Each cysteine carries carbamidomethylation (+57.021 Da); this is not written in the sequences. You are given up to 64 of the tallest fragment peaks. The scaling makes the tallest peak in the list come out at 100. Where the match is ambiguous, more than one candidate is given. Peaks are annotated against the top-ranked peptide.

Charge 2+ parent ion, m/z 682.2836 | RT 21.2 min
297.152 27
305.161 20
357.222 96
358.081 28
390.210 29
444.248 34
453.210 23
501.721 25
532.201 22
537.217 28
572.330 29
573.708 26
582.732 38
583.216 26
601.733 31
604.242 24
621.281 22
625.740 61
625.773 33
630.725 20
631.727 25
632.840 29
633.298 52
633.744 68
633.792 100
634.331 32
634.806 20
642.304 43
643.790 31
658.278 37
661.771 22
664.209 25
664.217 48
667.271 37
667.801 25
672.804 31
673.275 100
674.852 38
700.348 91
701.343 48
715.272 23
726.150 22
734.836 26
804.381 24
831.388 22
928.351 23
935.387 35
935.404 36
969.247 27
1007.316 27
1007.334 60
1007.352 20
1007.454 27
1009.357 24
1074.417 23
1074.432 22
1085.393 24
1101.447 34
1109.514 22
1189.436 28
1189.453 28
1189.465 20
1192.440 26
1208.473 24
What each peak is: b3 (357.222), y8-NH3 2+ (573.708), y9 2+ (625.740), parent-H3PO4 2+ (633.298), y4 (664.217), parent-H2O 2+ (673.275), b6 (700.348), b7 (831.388), y7 (1007.334), b8 (1074.417), b9 (1189.436)
Suggested sequence: ISRPMDMY[+79.9663]DR
Conf.: 0.99
Monoisotopic mass: 1362.5462 Da; Error: +4.8 ppm; Share of listed intensity explained: 28%; From protein: YLP motif-containing protein 1 (YLPM1, P49750); Position in protein: 1293-1302; Species: Homo sapiens; Observed mass: 1362.553 Da; Order not fixed by the main ion series: S2-R3, P4-D6

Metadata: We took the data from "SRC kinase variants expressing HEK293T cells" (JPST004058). The sample comes from Homo sapiens. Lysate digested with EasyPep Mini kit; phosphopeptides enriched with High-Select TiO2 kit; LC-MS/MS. Experimental condition: strain: HEK293T; material: cell lysate; extract: TiO2 phosphopeptide enrichment. Peptides were produced with trypsin as the protease.